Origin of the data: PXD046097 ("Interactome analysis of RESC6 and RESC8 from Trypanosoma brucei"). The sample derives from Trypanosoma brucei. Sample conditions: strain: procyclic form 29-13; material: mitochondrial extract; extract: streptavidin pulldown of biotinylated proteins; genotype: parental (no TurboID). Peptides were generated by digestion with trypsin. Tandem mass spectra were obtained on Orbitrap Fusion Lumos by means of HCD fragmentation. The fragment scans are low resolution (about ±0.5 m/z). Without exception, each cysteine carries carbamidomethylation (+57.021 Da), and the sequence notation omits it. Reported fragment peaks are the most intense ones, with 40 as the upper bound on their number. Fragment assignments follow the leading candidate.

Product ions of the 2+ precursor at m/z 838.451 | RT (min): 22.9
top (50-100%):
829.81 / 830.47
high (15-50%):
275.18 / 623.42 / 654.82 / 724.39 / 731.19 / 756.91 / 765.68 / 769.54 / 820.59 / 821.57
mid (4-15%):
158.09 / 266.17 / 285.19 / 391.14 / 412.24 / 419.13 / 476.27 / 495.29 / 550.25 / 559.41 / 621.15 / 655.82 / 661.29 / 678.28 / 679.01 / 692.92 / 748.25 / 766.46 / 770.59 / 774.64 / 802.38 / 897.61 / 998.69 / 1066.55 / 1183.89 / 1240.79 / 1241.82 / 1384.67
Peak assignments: 275.18: y2 +KK, 412.24: y3 +H, 559.41: y4 +F, 769.54: y6 +PI, 897.61: y7 +K, 998.69: y8 +T, 1183.89: y10 +GQ, 1240.79: y11 +G, 621.15: y11^2, 731.19: y13^2 +GY, 774.64: y14^2 +S, 550.25: b6, 678.28: b7 +Q, 419.13: b4-NH3, 476.27: b5-NH3, 661.29: b7-NH3, 1384.67: b13-NH3, 765.68: b14^2 or y14-H2O^2, 829.81: precursor-H2O^2, 770.59: y6 M+1, 1241.82: y11 M+1
Plausible peptides:
1. QSGYGGQTKPIFHKK (99%)
Formula: C76H118N22O21; Calculated mass: 1674.8842 Da; Intensity explained: 52%; Bonds covered: 11 of 14; Source protein: Large ribosomal subunit protein eL42 (RPL44, P17843); Protein positions: 47-61; Taxon: Trypanosoma brucei; Precursor neutral mass: 1674.887 Da; Order taken from the database: G3-Y4, P10-I11